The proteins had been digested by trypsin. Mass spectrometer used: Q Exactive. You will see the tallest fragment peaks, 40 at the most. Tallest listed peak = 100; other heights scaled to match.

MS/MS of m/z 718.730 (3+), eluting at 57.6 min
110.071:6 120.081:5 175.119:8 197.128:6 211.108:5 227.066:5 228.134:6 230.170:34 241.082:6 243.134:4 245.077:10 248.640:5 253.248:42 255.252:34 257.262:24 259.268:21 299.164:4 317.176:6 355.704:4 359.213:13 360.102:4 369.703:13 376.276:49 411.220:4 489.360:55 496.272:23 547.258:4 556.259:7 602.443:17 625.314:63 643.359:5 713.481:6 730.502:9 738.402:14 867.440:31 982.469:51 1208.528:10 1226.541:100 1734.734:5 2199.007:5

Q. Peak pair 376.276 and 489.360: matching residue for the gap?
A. The gap amounts to 113.084; the matching residue is leucine or isoleucine (L/I) at residue mass 113.084.

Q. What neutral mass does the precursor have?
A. 2153.168 Da, from (m/z − 1.00728) × 3.

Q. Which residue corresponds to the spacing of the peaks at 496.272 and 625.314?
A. Between the peaks lies a gap of 129.042, matching glutamate (E), for which the residue mass is 129.043.

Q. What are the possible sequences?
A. [TMT6plex]-EHELEDEDVVQIIK[TMT6plex], probability 0.99

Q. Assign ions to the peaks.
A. 376.276 y(1) +K[TMT6plex], 489.360 y(2) +I, 602.443 y(3) +I, 730.502 y(4) +Q, 359.213 b(1) +[TMT6plex]-E, 496.272 b(2) +H, 248.640 b(2)++, 625.314 b(3) +E, 738.402 b(4) +L, 369.703 b(4)++, 867.440 b(5) +E, 982.469 b(6) +D, 556.259 b(7)++ +E, 1226.541 b(8) +D, 713.481 y(4)-NH3, 547.258 b(7)-H2O++, 1208.528 b(8)-H2O, 227.066 int. ED-H2O, 228.134 int. VQ, 243.134 int. EL, 245.077 int. ED, 360.102 int. DED, 110.071 imm(H), 230.170 intact tag

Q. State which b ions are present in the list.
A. b1, b2, b3, b4, b5, b6, b7 and b8.

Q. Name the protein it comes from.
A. Developmentally regulated GTP binding protein 1 (DRG1, A8WE95, Pisum sativum), residues 353 to 366.

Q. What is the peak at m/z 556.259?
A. At m/z 556.259 the ion is b(7)++, which denotes the first 7 residues (EHELEDE), charge 2+.